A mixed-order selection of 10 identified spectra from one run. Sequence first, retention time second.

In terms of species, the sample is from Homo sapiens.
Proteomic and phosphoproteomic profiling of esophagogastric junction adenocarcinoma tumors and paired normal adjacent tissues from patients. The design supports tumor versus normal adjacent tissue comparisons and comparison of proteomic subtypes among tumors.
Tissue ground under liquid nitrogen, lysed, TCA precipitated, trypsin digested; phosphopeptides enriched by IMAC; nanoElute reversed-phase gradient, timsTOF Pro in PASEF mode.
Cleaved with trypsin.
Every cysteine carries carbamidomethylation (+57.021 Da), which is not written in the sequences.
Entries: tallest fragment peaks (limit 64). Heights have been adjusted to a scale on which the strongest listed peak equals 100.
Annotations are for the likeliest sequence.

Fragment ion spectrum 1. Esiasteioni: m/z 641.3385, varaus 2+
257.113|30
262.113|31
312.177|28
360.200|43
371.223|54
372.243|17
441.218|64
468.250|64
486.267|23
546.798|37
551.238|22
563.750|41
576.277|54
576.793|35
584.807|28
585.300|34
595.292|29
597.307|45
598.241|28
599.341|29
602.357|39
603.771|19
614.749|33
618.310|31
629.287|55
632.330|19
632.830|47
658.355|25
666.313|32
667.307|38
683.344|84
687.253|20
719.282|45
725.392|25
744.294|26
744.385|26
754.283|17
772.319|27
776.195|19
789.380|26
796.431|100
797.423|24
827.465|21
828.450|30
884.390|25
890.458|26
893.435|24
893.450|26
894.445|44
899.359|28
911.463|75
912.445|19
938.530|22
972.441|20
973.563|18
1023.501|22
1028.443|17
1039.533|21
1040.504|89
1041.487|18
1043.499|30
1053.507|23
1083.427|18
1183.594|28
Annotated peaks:
y2: 312.177
b3: 371.223
y3: 441.218
b4-18: 468.250
y9-17^2+: 576.277
y9^2+: 584.807
b5: 599.341
p-18^2+: 632.330
p-17^2+: 632.830
y5-17: 666.313
y5: 683.344
y6: 796.431
y7-18: 893.450
y7-17: 894.445
y7: 911.463
y8: 1040.504
Hits:
  LKEDLEIEHR - 0.99
Recorded at 16.2 min

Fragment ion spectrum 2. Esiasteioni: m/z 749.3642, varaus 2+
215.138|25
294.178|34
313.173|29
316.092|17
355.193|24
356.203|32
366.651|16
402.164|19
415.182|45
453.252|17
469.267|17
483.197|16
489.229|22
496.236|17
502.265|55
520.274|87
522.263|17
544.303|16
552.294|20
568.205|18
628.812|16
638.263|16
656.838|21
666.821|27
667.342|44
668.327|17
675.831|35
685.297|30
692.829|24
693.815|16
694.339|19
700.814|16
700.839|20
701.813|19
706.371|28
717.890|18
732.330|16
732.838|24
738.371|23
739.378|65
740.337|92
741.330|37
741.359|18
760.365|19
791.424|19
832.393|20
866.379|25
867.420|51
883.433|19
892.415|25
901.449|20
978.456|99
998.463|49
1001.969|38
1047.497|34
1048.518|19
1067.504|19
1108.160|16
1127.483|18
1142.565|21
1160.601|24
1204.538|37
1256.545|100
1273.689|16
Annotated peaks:
y2: 294.178
internal PEK: 355.193
y4-18: 502.265
y4: 520.274
b11^2+: 666.821
y5: 667.342
y11^2+: 692.829
y6: 738.371
b6: 760.365
y7: 867.420
b8: 978.456
y8: 998.463
b10: 1204.538
y10: 1256.545
Hits:
  IKEEMEAFPEKF - 0.99
Recorded at 44.5 min

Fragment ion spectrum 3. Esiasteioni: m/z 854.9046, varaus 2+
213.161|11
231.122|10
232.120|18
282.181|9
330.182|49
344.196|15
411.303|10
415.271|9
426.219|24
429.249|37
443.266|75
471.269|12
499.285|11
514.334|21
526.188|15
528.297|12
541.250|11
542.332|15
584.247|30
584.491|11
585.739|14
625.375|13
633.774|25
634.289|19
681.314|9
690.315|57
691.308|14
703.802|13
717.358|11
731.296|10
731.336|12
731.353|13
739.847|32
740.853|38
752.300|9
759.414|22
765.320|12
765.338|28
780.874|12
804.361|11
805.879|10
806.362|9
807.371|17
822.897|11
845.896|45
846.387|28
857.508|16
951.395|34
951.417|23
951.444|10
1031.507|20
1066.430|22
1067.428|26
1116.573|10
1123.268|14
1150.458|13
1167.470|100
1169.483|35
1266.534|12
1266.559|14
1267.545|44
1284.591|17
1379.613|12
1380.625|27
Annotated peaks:
internal VI: 213.161
b3: 330.182
internal MVI: 344.196
a4: 415.271
y3: 426.219
b4: 443.266
y4: 541.250
b5: 542.332
y10^2+: 584.247
b6-18: 625.375
y11^2+: 633.774
y12-18^2+: 681.314
y12^2+: 690.315
y13-17^2+: 731.336
y13^2+: 739.847
y6: 765.338
p-18^2+: 845.896
p-17^2+: 846.387
y8: 951.395
b10: 1031.507
y9: 1066.430
y9 isotope: 1067.428
y10-17: 1150.458
y10: 1167.470
y11: 1266.534
y12: 1379.613
b13-17: 1380.625
Hits:
  VMVIVTDGESHDNHR - 0.99
Recorded at 19.5 min

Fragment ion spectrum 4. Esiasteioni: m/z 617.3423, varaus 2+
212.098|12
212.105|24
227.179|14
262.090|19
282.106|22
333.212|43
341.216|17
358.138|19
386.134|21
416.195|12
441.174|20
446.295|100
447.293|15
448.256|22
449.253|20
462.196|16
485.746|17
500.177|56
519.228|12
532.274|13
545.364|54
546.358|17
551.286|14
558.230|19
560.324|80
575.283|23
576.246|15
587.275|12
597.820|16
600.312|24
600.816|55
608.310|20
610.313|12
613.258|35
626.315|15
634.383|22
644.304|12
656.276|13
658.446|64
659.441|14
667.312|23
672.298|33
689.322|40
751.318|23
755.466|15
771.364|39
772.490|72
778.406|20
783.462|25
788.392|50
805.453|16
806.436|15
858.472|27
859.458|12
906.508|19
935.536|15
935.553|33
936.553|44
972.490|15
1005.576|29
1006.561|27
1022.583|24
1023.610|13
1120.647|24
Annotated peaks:
b2: 212.105
b3-17: 282.106
y3: 333.212
y4: 446.295
b4: 462.196
y5: 545.364
b5-18: 558.230
y10^2+: 560.324
internal PSYNL: 575.283
b5: 576.246
y6: 658.446
b6-17: 672.298
b6: 689.322
y7-17: 755.466
b7-17: 771.364
y7: 772.490
b7: 788.392
y8: 935.553
y9: 1022.583
Hits:
  NPSYNLVISVK - 0.99
Recorded at 48.6 min

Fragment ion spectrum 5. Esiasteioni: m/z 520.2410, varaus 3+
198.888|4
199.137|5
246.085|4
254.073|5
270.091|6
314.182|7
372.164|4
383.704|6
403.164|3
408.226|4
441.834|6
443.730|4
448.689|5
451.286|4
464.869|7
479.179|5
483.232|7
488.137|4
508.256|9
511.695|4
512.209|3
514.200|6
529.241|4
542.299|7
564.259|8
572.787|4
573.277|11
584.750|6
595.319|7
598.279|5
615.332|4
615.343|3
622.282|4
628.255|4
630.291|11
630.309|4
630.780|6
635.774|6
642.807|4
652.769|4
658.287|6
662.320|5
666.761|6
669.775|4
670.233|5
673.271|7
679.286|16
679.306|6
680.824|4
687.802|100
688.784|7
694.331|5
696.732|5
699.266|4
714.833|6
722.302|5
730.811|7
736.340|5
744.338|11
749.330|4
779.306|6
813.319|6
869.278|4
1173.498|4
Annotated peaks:
y3-17: 314.182
y7^2+: 443.730
y8^2+: 508.256
y9-17^2+: 564.259
y9^2+: 572.787
y5: 615.332
y10^2+: 630.291
b6: 673.271
y11-17^2+: 679.286
y11^2+: 687.802
y12^2+: 744.338
Hits:
  AIDDEEDRFHGVR - 0.99
Recorded at 17.8 min

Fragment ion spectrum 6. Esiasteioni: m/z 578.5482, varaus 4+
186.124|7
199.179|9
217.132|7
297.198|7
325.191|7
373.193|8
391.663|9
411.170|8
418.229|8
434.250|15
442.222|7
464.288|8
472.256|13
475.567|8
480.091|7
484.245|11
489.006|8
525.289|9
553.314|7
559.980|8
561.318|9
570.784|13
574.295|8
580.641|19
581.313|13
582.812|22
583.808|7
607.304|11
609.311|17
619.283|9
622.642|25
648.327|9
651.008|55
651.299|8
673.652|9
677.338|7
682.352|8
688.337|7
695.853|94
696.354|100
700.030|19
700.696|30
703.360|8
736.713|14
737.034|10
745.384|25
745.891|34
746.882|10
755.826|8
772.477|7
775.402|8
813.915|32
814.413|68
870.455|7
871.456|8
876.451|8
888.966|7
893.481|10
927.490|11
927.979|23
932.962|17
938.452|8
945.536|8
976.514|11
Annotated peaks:
a2: 186.124
internal FPNL: 472.256
y9^2+: 525.289
y5: 553.314
internal PNLHV: 561.318
b10^2+: 574.295
y15^3+: 580.641
y10^2+: 582.812
y17^3+: 651.008
y12^2+: 695.853
y12^2+ isotope: 696.354
y18^3+: 700.030
y13^2+: 745.384
y13^2+ isotope: 745.891
y14^2+: 813.915
y15^2+: 870.455
y8-17: 876.451
y8: 893.481
y16^2+: 927.490
Hits:
  NVFPNLHVPEDRPGWHGAIR - 0.99
Recorded at 46.0 min

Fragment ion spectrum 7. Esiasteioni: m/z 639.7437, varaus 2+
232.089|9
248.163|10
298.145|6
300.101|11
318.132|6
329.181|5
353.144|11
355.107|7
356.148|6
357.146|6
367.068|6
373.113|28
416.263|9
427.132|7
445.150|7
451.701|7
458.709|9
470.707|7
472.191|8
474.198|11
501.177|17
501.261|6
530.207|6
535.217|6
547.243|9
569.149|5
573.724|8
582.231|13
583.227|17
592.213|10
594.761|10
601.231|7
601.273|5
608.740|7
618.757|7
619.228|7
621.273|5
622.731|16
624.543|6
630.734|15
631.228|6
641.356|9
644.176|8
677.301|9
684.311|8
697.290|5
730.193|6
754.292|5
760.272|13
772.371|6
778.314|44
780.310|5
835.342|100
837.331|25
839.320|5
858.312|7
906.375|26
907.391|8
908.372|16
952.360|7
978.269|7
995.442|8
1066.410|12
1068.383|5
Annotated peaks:
b3-18: 355.107
b3: 373.113
b5: 501.177
y10-17^2+: 573.724
y10^2+: 582.231
p-18^2+: 630.734
p-17^2+: 631.228
b7: 697.290
y6: 778.314
y7: 835.342
b8-18: 839.320
y8: 906.375
y9: 1066.410
Hits:
  DPCAGPVCDCK - 0.99
Recorded at 11.6 min

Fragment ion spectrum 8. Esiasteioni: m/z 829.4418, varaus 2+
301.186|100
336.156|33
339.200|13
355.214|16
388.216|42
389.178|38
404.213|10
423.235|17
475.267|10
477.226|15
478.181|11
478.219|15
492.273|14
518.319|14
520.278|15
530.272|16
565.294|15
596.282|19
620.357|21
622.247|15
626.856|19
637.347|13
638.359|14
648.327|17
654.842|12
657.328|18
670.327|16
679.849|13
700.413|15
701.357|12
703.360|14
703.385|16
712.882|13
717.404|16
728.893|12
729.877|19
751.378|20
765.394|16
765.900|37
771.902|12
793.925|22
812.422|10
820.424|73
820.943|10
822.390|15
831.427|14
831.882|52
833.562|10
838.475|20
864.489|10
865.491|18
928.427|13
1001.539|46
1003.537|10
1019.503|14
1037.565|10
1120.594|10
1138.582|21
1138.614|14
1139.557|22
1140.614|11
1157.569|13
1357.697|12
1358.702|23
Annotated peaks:
y3: 301.186
b3: 336.156
y4: 388.216
b4-18: 389.178
internal TALH: 423.235
y9-18^2+: 492.273
b5: 520.278
y6-18: 620.357
y6: 638.359
b6: 657.328
y13-18^2+: 703.385
y14^2+: 793.925
p-18^2+: 820.424
y8: 838.475
y9: 1001.539
y10-18: 1120.594
y10: 1138.614
b10-18: 1139.557
b10: 1157.569
b12: 1357.697
Hits:
  AYTALHYLSHLSPGK - 0.99
Recorded at 41.2 min

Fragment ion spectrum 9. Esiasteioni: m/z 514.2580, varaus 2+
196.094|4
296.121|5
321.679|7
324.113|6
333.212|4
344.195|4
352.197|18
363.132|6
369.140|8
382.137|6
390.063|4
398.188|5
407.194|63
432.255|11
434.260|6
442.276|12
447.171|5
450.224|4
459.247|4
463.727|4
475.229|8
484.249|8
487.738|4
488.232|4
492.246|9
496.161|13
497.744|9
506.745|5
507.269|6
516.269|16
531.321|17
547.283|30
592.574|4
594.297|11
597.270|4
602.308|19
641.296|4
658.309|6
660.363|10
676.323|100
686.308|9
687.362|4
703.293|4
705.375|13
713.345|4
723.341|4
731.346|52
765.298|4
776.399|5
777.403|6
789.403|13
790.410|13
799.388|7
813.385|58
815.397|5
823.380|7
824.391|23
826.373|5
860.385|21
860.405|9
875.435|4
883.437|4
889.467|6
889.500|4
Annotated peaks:
b3: 352.197
internal HED: 382.137
y7-18^2+: 398.188
y7^2+: 407.194
y4: 432.255
y5: 547.283
y6-18: 658.309
y6: 676.323
y7: 813.385
Hits:
  TLHEDLSGR - 0.99
Recorded at 10.3 min

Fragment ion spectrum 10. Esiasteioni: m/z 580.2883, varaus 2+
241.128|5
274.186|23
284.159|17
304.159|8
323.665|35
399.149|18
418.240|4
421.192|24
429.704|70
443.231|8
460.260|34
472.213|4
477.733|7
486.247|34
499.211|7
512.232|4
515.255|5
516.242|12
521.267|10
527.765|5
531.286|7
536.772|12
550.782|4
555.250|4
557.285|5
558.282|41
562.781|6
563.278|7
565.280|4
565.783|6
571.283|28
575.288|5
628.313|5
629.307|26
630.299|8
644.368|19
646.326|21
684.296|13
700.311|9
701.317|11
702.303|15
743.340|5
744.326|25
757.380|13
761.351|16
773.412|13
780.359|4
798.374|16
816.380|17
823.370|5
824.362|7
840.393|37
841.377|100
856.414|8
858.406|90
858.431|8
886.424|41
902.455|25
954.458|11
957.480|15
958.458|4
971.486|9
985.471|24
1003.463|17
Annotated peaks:
b3-18: 284.159
y2: 304.159
y5^2+: 323.665
internal PDAD: 399.149
y7-17^2+: 421.192
y7^2+: 429.704
y3-17: 443.231
y3: 460.260
internal ADRE: 472.213
y8-17^2+: 477.733
y8^2+: 486.247
y9-18^2+: 527.765
y9^2+: 536.772
internal PDADR: 555.250
y4-18: 557.285
p-18^2+: 571.283
y4: 575.288
y5-18: 628.313
y5: 646.326
internal PDADRE: 684.296
b7: 700.311
y6-18: 743.340
y6-17: 744.326
y6: 761.351
y7-18: 840.393
y7-17: 841.377
b8: 856.414
y7: 858.406
y8-17: 954.458
y8: 971.486
Hits:
  STLPDADRER - 0.99
Recorded at 9.2 min